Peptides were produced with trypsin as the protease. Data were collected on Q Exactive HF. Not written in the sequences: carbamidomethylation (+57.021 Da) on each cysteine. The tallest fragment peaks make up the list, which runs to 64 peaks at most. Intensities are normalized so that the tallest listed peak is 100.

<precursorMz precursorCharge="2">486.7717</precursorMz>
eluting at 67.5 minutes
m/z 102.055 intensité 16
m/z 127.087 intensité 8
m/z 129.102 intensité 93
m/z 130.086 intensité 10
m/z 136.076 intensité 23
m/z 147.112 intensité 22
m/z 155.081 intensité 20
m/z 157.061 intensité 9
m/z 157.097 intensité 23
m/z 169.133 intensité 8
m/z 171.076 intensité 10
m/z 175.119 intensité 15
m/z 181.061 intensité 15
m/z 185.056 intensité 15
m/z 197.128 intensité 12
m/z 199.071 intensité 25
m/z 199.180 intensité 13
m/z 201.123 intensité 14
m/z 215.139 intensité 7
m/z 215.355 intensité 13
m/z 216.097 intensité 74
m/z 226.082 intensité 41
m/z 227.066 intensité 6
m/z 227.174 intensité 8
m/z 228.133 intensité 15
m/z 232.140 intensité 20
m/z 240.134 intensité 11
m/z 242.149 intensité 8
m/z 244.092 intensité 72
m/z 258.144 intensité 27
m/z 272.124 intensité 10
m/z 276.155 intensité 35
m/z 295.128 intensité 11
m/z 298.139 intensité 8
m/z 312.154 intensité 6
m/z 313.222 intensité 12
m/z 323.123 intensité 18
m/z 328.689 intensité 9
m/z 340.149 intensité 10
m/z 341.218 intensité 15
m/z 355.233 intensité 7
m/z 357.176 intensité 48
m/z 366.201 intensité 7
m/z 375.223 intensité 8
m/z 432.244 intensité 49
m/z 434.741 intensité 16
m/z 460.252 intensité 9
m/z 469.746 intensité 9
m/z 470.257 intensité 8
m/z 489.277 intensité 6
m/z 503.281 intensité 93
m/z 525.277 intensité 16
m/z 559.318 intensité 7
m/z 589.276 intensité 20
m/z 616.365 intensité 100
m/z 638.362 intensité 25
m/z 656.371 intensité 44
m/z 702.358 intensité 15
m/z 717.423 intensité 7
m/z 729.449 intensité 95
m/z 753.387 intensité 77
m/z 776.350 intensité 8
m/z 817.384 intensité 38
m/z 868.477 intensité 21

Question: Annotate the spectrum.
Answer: imm(E) 102.055, y1-H2O 129.102, y1-NH3 130.086, y1 147.112, int. GV 157.097, int. LL-CO 199.180, a2 216.097, b2-H2O 226.082, b2-NH3 227.066, int. LL 227.174, int. AGV 228.133, int. LAG 242.149, b2 244.092, y2-H2O 258.144, y2 276.155, b3-NH3 340.149, int. LAGV 341.218, int. LLAG 355.233, b3 357.176, y3 375.223, y4 432.244, b4 470.257, y5 503.281, y6 616.365, y7 729.449

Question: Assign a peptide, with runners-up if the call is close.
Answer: NELLAGVEK
Confidence: 99%

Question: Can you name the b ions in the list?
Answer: b2, b3 and b4.

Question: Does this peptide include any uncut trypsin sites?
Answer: No.